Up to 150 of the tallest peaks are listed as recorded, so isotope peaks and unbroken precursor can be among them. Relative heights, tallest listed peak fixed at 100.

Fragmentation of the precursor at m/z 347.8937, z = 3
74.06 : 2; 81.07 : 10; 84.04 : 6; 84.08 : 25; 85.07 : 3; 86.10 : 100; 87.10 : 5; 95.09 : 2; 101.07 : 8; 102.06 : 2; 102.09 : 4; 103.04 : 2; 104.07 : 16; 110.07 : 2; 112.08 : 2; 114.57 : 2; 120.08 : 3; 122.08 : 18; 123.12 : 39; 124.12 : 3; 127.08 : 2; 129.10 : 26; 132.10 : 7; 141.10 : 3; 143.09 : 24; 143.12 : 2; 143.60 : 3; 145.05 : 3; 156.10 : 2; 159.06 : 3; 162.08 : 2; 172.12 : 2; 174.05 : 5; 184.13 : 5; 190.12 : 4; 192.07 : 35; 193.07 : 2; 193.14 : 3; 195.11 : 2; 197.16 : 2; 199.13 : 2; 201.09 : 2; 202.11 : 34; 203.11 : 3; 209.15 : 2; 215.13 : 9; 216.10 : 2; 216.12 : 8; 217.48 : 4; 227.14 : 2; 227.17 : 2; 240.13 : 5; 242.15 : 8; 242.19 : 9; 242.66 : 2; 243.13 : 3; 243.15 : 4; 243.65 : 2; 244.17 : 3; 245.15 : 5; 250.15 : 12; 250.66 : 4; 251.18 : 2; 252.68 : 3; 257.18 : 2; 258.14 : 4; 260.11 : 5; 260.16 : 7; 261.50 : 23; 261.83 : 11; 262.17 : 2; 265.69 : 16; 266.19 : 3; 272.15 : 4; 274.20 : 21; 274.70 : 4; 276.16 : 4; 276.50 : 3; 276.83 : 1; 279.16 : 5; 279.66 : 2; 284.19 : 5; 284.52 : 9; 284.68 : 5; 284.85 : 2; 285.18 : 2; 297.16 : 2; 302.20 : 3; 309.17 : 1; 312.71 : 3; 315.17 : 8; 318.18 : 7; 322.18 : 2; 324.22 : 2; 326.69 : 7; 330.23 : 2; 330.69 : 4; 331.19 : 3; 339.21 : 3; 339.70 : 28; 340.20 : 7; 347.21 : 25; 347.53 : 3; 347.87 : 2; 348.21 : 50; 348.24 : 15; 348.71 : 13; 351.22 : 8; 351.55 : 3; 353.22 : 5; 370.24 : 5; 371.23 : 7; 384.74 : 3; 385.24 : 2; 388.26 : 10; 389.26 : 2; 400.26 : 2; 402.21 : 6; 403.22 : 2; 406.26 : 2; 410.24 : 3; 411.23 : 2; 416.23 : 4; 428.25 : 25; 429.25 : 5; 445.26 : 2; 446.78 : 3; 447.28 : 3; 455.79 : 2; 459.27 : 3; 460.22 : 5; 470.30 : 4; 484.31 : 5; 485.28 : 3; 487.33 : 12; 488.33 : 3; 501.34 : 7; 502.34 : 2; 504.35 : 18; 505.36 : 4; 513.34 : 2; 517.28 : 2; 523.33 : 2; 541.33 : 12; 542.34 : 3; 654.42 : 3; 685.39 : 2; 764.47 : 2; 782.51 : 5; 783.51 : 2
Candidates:
1. KEIGLLKQL (prob. 99%)
Theoretical neutral mass: 1040.6594 Da
Cleavages seen: 7 of 8
Protein match: Serine/threonine-protein kinase Nek6 (NEK6, Q9HC98)
Position in protein: 92-100
Organism: Homo sapiens
Measured neutral mass: 1040.659 Da
Ion assignments: 132.10 y1 +L | 260.16 y2 +Q | 388.26 y3 +K | 501.34 y4 +L | 251.18 y4(2+) | 258.14 b2 +KE | 371.23 b3 +I | 428.25 b4 +G | 541.33 b5 +L | 654.42 b6 +L | 782.51 b7 +K | 455.79 b8(2+) +Q | 242.15 y2-18 | 243.13 y2-17 | 370.24 y3-18 | 484.31 y4-17 | 242.66 y4-17(2+) | 240.13 b2-18 | 353.22 b3-18 | 410.24 b4-18 | 523.33 b5-18 | 446.78 b8-18(2+) | 400.26 a4 | 513.34 a5 | 84.04 Imm-E-18 | 84.08 Imm-K-17 | 86.10 Imm-L/I | 101.07 Imm-Q | 102.06 Imm-E | 87.10 Imm-L/I isotope | 389.26 y3 isotope | 429.25 b4 isotope | 447.28 b8-18(2+) isotope | 502.34 y4 isotope | 542.34 b5 isotope | 783.51 b7 isotope

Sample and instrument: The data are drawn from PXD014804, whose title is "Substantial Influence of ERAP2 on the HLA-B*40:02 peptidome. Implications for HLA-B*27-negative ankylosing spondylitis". Source organism: Homo sapiens. Sample conditions: strain: HMy2.C1R transfected with HLA-B*40:02; material: B lymphoblastoid cells; extract: HLA class I-bound peptides (W6/32 immunoaffinity, acid elution). Digestion protocol: none (no protease). Spectra were acquired by HCD fragmentation; the instrument was Q Exactive.